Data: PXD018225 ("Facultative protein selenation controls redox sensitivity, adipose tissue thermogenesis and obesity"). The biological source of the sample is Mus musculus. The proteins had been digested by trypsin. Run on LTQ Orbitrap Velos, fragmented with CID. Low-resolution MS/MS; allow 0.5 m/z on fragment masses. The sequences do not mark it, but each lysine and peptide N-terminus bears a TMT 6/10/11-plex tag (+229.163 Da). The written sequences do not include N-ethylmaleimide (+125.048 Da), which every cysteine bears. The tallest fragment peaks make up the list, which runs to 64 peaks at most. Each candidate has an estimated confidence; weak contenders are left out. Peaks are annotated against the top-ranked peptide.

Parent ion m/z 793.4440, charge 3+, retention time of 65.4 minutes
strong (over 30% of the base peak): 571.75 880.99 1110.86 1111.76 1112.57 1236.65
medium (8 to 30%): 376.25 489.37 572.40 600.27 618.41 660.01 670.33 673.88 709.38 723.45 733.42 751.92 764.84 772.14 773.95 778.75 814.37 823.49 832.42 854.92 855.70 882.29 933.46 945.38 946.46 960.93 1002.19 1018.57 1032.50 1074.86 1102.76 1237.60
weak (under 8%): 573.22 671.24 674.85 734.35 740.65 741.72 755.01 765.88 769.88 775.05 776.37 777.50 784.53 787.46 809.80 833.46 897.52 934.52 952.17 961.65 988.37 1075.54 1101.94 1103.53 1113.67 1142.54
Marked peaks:
- 376.25: y1
- 489.37: y2
- 571.75: b6^2
- 600.27: b7^2
- 618.41: y3
- 670.33: b4
- 671.24: b4 13C
- 673.88: b8^2
- 723.45: b9^2
- 733.42: y4
- 734.35: y4 13C
- 773.95: b10^2
- 787.46: parent-H2O^3
- 823.49: b11^2
- 832.42: y5
- 833.46: y5 13C
- 854.92: y11^2
- 880.99: b12^2
- 933.46: y6
- 934.52: y6 13C
- 945.38: b13^2
- 952.17: y13-H2O^2
- 960.93: y13^2
- 1002.19: b14^2
- 1018.57: y14^2
- 1032.50: y7
- 1142.54: b6
- 1236.65: y9
- 1237.60: y9 13C
Matches:
#1 IDDD[Dehydrated]KDGFVTVDELK, 65%
#2 IDD[Dehydrated]DKDGFVTVDELK, 20%
#3 ID[Dehydrated]DDKDGFVTVDELK, 5%
Source protein: Calumenin (Calu, O35887)
Residues: 80-94
Taxon: Mus musculus
Neutral mass: 2377.310 Da